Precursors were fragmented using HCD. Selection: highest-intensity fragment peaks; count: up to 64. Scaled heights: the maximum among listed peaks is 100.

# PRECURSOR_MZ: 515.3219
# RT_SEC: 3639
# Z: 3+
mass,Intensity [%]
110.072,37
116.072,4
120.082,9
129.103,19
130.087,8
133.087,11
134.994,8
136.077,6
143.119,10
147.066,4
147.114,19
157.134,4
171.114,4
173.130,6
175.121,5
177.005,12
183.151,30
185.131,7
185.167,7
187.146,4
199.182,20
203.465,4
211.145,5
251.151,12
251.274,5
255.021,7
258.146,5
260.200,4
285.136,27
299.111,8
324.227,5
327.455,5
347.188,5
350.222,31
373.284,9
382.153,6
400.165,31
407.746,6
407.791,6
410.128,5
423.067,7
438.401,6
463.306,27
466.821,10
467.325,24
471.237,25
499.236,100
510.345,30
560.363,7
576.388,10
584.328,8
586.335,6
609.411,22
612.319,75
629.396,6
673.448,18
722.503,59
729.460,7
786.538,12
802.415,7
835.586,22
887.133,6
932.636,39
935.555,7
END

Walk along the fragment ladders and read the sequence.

A neutral mass of 1542.944 Da follows from the precursor at m/z 515.3219 with charge 3+.

From a start of water plus a proton (19.018), the y ions read from the C-terminal end:
y1 147.114: +128.096 = K
y2 260.200: +113.086 = L/I
y3 373.284: +113.084 = L/I
y4 510.345: +137.061 = H
y5 609.411: +99.066 = V
y6 722.503: +113.092 = L/I
y7 835.586: +113.083 = L/I
y8 932.636: +97.050 = P
MH+ - last y ion: 611.32 = an unresolved gap

Beginning at a proton (1.007), read the b ions from the N-terminus:
b2 285.136: +284.129 = possibly F + H
b3 400.165: +115.029 = D
b4 499.236: +99.071 = V
b5 612.319: +113.083 = L/I

Combined: (284.129 Da)DVLPLLVHLLK. These steps give only the mass of each gap. L stands for leucine or isoleucine, which have the same mass.

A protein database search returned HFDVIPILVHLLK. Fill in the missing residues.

The gap of 284.129 is HF, calculated 284.127.
Its calculated mass is 1542.929 Da, and the precursor gives 1542.944.

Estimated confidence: 99%
Marked peaks: 499.236 -> b4, 612.319 -> b5, 722.503 -> y6, 932.636 -> y8, 110.072 -> imm(H), 350.222 -> internal-LVH, 400.165 -> b3, 510.345 -> y4, 183.151 -> internal-IP-CO, 285.136 -> b2, 463.306 -> internal-ILVH, 471.237 -> a4, 609.411 -> y5, 835.586 -> y7, 147.114 -> y1, 129.103 -> y1-H2O, 673.448 -> internal-PILVHL, 251.151 -> internal-HL, 466.821 -> y8++, 120.082 -> imm(F), 373.284 -> y3, 130.087 -> y1-NH3, 584.328 -> a5, 560.363 -> internal-PILVH, 586.335 -> b10++, 382.153 -> b3-H2O, 211.145 -> internal-IP, 260.200 -> y2, 187.146 -> y3++